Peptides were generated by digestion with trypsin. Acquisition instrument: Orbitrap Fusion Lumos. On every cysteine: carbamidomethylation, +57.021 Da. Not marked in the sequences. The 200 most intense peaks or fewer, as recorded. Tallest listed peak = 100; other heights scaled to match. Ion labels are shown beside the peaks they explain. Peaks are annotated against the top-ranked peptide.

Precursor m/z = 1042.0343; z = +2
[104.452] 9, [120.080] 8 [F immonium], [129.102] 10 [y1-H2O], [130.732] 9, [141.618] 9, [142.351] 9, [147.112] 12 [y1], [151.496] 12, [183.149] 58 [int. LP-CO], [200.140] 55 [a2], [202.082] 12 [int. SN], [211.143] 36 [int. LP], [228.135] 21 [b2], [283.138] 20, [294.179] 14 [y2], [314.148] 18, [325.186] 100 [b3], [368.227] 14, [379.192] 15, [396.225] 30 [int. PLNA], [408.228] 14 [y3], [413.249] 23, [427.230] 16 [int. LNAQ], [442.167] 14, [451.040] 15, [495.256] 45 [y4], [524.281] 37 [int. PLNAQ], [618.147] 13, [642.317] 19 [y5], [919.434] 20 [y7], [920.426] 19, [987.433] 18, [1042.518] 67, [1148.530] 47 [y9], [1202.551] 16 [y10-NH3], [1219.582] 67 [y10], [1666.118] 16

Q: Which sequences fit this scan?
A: NLPLNAQIATQNYFSNFK (confidence 99%)